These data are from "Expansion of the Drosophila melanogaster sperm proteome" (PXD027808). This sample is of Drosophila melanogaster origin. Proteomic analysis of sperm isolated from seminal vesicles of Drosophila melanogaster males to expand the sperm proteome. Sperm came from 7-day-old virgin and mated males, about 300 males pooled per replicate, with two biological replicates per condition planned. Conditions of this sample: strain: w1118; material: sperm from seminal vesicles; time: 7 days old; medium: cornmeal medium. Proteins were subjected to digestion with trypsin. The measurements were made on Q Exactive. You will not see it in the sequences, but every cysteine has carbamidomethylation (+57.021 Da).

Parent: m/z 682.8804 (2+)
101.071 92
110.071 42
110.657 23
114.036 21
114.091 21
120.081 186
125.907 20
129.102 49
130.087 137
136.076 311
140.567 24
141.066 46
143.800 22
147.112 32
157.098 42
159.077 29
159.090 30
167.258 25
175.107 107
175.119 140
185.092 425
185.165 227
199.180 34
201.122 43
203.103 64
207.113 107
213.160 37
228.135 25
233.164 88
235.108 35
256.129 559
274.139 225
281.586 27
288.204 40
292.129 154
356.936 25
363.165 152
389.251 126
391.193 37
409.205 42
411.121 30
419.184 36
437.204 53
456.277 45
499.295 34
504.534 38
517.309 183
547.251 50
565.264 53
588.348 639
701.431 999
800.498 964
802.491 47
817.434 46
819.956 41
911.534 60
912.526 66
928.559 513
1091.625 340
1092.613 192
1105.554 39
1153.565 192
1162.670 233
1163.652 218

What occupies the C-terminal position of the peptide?
It is arginine (R).

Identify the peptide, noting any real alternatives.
{"TTAYQVLAQTLR": "99%"}

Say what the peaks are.
Q immonium at 101.071, Y immonium at 136.076, a2 at 175.107, y1 at 175.119, b2-H2O at 185.092, int VL-CO at 185.165, b2 at 203.103, int AY-CO at 207.113, int VL at 213.160, int QV at 228.135, int AY at 235.108, b3-H2O at 256.129, b3 at 274.139, y2 at 288.204, int YQ at 292.129, int AYQ at 363.165, y3 at 389.251, b4 at 437.204, y4-H2O at 499.295, y4 at 517.309, b5-H2O at 547.251, b5 at 565.264, y5 at 588.348, y6 at 701.431, y7 at 800.498, y8-NH3 at 911.534, y8 at 928.559, y9 at 1091.625, y10 at 1162.670

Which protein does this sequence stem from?
Dynein, axonemal, heavy chain 3, isoform D (Dnah3, Q9VZ77), residues 1946 to 1957.

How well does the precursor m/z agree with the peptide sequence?
The error is +0.2 ppm relative to the theoretical m/z of 682.8803.

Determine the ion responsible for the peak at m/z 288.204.
What appears at m/z 288.204 is y2, namely the last 2 residues (LR), charge 1+.

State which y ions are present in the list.
y1, y2, y3, y4, y5, y6, y7, y8, y9 and y10.